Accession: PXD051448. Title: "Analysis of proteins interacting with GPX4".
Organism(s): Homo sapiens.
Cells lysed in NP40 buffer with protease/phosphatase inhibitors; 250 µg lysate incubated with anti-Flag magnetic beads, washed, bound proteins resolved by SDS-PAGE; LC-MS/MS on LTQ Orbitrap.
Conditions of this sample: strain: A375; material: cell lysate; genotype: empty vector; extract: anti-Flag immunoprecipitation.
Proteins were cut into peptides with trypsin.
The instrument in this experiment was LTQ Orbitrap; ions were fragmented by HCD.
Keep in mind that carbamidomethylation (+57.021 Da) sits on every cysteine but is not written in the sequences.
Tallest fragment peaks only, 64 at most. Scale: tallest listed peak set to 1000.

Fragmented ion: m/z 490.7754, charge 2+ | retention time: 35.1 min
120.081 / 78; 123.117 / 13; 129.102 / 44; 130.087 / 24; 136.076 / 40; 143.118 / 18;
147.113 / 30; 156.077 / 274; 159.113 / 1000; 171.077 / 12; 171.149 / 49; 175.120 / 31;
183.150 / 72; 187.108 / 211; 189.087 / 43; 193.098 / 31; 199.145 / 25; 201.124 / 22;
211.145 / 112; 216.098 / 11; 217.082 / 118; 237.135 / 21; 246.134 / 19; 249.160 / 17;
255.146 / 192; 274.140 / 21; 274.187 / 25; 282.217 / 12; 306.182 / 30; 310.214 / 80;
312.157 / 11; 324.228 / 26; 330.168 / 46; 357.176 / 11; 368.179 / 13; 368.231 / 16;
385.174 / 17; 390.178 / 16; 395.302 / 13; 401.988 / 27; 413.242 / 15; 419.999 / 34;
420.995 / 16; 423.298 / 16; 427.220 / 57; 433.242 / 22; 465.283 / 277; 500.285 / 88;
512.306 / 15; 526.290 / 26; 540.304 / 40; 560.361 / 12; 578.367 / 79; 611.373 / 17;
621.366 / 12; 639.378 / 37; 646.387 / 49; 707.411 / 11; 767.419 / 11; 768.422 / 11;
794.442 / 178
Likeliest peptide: SVSELPIVH
Confidence: 99%
PTMs: none
Chemical formula: C44H73N11O14
Calculated mass: 979.5338 Da
Error: +2.4 ppm
Intensity explained: 74%
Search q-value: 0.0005
Annotated peaks: 156.077 y(1), 159.113 a(2), 183.150 internal-LP-28, 187.108 b(2), 189.087 internal-SE-28, 211.145 internal-LP, 217.082 internal-SE, 237.135 y(2)-18, 255.146 y(2), 274.140 b(3), 310.214 internal-PIV, 312.157 internal-SEL-18, 324.228 internal-LPI, 330.168 internal-SEL, 368.231 y(3), 385.174 b(4)-18, 423.298 internal-LPIV, 427.220 internal-SELP, 465.283 y(4), 578.367 y(5), 707.411 y(6), 794.442 y(7)